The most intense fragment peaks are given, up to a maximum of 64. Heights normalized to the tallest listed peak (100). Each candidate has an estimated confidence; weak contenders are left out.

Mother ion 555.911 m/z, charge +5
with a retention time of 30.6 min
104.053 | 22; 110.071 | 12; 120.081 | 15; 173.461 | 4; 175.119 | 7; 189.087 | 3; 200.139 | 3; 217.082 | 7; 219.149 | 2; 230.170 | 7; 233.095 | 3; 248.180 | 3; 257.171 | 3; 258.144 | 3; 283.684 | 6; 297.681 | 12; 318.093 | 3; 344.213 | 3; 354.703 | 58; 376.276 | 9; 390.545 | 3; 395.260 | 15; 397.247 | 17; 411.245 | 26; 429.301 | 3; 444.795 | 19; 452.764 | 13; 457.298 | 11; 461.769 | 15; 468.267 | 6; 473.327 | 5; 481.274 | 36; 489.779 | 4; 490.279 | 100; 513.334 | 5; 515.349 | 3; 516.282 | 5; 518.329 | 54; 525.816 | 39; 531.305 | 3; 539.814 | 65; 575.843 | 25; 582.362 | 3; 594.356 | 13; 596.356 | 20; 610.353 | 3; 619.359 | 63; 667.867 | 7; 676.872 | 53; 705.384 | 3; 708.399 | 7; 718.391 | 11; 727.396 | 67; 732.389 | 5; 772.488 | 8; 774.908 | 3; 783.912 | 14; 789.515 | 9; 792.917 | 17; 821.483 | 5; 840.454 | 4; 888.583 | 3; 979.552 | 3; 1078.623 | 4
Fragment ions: y1 +R (175.119) | y5 (789.515) | y5^2 (395.260) | y6 +V (888.583) | y6^2 (444.795) | y7^2 +F (518.329) | y8^2 +D (575.843) | y9^2 +S (619.359) | y10^2 +D (676.872) | y11^2 +T (727.396) | y12^2 +M (792.917) | b1 +(tmt)-N (344.213) | b2 +L (457.298) | b3 +H (594.356) | b3^2 (297.681) | b4 +N (708.399) | b4^2 (354.703) | b5 +I (821.483) | b5^2 (411.245) | b6^2 +T (461.769) | b7 +G (979.552) | b7^2 (490.279) | b8 +V (1078.623) | b8^2 (539.814) | b9^2 +L (596.356) | y2-NH3 (515.349) | y5-NH3 (772.488) | y9-H2O^2 (610.353) | y10-H2O^2 (667.867) | y11-H2O^2 (718.391) | y12-H2O^2 (783.912) | y13-H2O^2 (840.454) | b6-H2O^2 (452.764) | b7-H2O^2 (481.274) | b8-NH3^2 (531.305) | a2 (429.301) | internal TD-CO (189.087) | internal TD (217.082) | internal MT (233.095) | internal TGV (258.144) | internal DSD (318.093) | imm(M) (104.053) | imm(H) (110.071) | imm(F) (120.081) | intact tag (230.170)
First choice: (tmt)-NLHNITGVLMTDSDFVSAVK(tmt)R - 99%
Modified residues: a TMT 6/10/11-plex tag on the N-terminus and a TMT 6/10/11-plex tag on K20 | Calculated mass: 2774.5155 Da | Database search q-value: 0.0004 | Source protein: A-kinase anchor protein 4 (AKAP4, Q5JQC9) | Protein positions: 389-409

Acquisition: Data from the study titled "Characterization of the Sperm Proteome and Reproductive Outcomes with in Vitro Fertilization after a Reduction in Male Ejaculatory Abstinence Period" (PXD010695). The biological source of the sample is Homo sapiens. Conditions of this sample: material: sperm from semen; clinical group: normal. Protein digestion was performed with trypsin. Fragmentation by HCD; spectra measured on Orbitrap Fusion.